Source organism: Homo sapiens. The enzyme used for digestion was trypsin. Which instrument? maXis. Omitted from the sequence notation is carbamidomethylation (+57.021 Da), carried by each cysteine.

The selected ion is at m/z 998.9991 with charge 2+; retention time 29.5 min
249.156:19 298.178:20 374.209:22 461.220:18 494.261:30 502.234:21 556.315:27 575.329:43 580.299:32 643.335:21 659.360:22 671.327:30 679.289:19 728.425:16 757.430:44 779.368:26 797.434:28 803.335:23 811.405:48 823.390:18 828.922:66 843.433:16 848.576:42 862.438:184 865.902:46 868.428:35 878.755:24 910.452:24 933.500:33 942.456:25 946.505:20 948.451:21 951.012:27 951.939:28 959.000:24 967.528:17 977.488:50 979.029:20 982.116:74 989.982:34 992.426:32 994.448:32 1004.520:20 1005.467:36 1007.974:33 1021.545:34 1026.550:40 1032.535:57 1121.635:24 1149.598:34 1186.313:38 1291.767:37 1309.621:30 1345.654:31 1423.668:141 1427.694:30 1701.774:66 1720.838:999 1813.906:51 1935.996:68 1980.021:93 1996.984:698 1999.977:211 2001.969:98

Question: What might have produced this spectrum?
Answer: IYPTVNCQPLGM(ox)ISLM(ox)K (99%)

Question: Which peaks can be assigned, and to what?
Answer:
249.16  a2
298.18  int. PTV
374.21  b3
494.26  y4
556.32  b5-H2O
811.41  y7
910.45  y16-CH4SO 2+
942.46  y16 2+
989.98  prec-H2O 2+
1004.52  y9-NH3
1021.55  y9
1149.60  y10
1309.62  y11
1423.67  y12
1720.84  y15
1996.98  prec

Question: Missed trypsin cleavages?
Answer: The peptide contains none.

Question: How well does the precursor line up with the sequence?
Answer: theoretical_mz=998.9989; error=+0.2 ppm.

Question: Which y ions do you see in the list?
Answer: y4, y7, y9, y10, y11, y12, y15 and y16.

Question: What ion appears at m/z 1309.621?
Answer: The annotation at m/z 1309.621 is y11, which stands for the last 11 residues (CQPLGMISLMK), charge 1+.